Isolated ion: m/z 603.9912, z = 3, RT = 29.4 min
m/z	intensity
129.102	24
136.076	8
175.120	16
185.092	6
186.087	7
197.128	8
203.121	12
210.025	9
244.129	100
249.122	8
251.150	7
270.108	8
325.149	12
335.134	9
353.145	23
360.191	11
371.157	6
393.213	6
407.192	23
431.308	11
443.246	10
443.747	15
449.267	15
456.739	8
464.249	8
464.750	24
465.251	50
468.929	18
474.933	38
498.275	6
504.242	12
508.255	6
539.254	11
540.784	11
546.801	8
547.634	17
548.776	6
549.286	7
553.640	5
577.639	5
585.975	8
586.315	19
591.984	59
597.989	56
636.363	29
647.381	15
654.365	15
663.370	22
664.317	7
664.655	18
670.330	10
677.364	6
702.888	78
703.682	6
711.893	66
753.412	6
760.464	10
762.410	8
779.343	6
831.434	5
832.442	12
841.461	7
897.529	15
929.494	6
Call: QGTTPPIW(diox)HLTDKKR
Probability: 0.90
Alternatives: none
Molecular formula: C80H128N24O24
Error: -0.9 ppm
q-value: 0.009
Source protein: Double-stranded RNA-specific adenosine deaminase (ADAR, P55265)
Protein's organism: Homo sapiens
Precursor neutral mass: 1808.952 Da
Peak assignments: 175.120 [y1], 186.087 [b2], 270.108 [b3-NH3], 371.157 [b4-NH3], 431.308 [y3], 449.267 [y7++], 549.286 [y8-H2O++], 597.989 [precursor-H2O+++], 647.381 [y5], 654.365 [y10-H2O++], 663.370 [y10++], 677.364 [b7-H2O], 702.888 [y11-H2O++], 711.893 [y11++], 753.412 [y12-H2O++], 760.464 [y6], 762.410 [y12++], 832.442 [y14-H2O++], 841.461 [y14++], 897.529 [y7]

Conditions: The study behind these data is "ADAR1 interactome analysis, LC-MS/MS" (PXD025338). The sample originates from Homo sapiens. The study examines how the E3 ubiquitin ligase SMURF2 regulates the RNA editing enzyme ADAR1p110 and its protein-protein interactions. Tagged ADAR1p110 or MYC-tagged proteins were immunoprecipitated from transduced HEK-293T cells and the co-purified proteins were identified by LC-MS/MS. Recorded for this sample: strain: HEK-293T; material: cells. The proteins were cleaved with trypsin. Instrument: Q Exactive; fragmentation: HCD.